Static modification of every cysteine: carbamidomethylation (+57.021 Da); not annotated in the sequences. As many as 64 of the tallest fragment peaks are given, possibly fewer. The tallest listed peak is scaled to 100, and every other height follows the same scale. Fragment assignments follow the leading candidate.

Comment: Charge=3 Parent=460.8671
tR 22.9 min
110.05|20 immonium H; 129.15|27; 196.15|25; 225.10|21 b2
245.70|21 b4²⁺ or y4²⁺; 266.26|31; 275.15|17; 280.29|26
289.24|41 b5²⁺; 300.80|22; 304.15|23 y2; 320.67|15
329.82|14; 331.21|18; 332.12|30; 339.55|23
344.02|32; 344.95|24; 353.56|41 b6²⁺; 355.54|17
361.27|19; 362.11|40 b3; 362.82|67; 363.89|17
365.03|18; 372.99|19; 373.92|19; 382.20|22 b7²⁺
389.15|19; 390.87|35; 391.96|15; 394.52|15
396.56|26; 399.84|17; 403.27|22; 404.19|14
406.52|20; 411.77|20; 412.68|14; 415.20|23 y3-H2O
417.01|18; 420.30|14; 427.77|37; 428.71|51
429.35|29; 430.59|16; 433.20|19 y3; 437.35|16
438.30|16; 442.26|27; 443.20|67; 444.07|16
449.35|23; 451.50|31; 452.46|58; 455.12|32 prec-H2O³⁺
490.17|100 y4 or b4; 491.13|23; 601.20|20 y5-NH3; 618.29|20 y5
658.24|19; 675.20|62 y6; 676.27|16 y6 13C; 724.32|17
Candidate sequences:
1. SHHQSEGQGERE (0.99)
PTMs: none
Molecular formula: C53H81N21O23
Calculated monoisotopic mass: 1379.5814 Da
Mass error: -1.4 ppm
Intensity explained: 31%
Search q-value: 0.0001
Protein: Zinc finger protein 575 (Znf575, Q3TXZ1)
Residues: 228-239
Taxon: Mus musculus
Measured neutral mass: 1379.579 Da
Residues whose order the peaks leave open: S1-H2, Q4-S5, Q8-G9, R11-E12

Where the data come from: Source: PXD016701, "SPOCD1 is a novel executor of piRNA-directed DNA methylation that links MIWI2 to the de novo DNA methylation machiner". Origin (species): Mus musculus. Recorded for this sample: material: foetal testis; time: embryonic day 16.5; genotype: Spocd1 HA-tagged (Spocd1HA/+); treatment: benzonase; extract: anti-HA immunoprecipitation. The protease used was trypsin. Instrument = Orbitrap Fusion Lumos; fragmentation = HCD. Fragment m/z values are accurate only to about 0.5.